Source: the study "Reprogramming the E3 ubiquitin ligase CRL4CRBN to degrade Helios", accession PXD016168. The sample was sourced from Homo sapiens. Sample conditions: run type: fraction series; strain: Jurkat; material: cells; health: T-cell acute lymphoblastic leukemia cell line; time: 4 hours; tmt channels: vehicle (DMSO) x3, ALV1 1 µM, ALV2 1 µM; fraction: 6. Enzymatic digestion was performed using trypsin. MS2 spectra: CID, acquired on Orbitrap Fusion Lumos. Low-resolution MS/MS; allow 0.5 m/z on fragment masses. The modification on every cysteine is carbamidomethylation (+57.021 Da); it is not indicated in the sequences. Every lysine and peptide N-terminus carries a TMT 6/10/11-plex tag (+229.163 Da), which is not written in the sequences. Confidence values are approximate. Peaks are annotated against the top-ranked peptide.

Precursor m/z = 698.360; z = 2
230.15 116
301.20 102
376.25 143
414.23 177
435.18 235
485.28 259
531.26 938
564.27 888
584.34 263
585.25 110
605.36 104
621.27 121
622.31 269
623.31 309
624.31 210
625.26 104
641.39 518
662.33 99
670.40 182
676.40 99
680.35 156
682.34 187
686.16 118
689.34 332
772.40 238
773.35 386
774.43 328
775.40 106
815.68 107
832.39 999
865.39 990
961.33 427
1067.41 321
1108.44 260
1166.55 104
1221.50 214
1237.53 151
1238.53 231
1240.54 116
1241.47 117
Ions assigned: 301.20 is a1, 435.18 is y3, 531.26 is b3, 564.27 is y4, 662.33 is y5-NH3, 689.34 is parent-H2O²⁺, 832.39 is b5, 865.39 is y6, 961.33 is b6, 1067.41 is y8, 1108.44 is b7, 1221.50 is b8
Rank 1: VSDWDEFLR
Assignment confidence: 99%
Modifications: only the fixed ones
Molecular formula: C61[13C]4H95N14[15N]O19
Bonds covered: 6 of 8
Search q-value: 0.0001
Organism: Homo sapiens
Measured neutral mass: 1394.705 Da
Order not fixed by the main ion series: S2-D3, W4-D5